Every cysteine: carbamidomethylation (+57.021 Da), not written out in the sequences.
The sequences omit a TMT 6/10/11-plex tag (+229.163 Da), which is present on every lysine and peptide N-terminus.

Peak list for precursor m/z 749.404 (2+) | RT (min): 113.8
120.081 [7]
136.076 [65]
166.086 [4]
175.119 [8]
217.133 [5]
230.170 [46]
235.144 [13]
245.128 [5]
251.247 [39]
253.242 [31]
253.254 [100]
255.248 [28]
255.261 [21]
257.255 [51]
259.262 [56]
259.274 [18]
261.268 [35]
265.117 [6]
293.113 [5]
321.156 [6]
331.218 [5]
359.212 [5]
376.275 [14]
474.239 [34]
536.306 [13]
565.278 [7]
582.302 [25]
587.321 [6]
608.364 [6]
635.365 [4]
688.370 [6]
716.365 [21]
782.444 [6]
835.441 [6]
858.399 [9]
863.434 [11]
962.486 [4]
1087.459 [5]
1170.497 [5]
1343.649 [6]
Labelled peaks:
| m/z | ion |
|---|---|
| 230.170 | intact tag |
| 474.239 | b2 |
| 716.365 | b4 |
| 376.275 | y1 |
| 536.306 | y2 |
| 863.434 | b5 |
| 120.081 | immonium F |
| 688.370 | a4 |
| 782.444 | y4 |
| 835.441 | a5 |
| 587.321 | b3 |
| 359.212 | b1 |
| 331.218 | a1 |
Top candidate: EDIEFVCK (99%)
Elemental formula: C61[13C]8H110N12[15N]2O20S; Intensity explained: 24%; Backbone bonds with an ion: 7 of 7; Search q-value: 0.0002; Source protein: T-complex protein 1 subunit delta (MGAL_10B055591, A0A8B6FRQ3); Location: 1230-1237; Species: Mytilus galloprovincialis; Measured neutral mass: 1496.793 Da; Order not shown by the fragments: none

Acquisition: Sampled organism(s): Mytilus galloprovincialis. The proteins underwent trypsin digestion. What were the spectra measured on? LTQ Orbitrap Elite.